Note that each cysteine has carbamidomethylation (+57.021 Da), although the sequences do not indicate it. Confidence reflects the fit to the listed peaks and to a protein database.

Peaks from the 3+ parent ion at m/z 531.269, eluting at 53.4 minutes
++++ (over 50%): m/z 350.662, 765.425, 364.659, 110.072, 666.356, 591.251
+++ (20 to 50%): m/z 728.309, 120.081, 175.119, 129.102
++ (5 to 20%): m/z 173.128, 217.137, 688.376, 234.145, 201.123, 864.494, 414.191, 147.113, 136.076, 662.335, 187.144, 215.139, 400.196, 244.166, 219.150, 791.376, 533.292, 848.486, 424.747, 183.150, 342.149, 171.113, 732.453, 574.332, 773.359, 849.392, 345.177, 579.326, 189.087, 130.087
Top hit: GRDFDHVVSQYLR [99%]
Molecular formula: C70H106N22O21
Share of listed intensity explained: 56%
Cleavages seen: 6 of 12
Source protein: Uridine kinase (udk, Q1D4T9)
Residues: 150-162
Protein's organism: Myxococcus xanthus
Measured neutral mass: 1590.785 Da
Fragment ions: y6 = 765.425, b6 2+ = 364.659, immonium H = 110.072, y5 = 666.356, b5 = 591.251, b6 = 728.309, immonium F = 120.081, y1 = 175.119, y7 = 864.494, b7 2+ = 414.191, immonium Y = 136.076, y4 = 579.326

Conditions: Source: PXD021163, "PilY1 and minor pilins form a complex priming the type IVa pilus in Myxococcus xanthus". Material from Myxococcus xanthus DK 1622 was analysed. Sample details: strain: DK1622 derivative. Peptides were generated by digestion with trypsin. These spectra were measured on Q Exactive.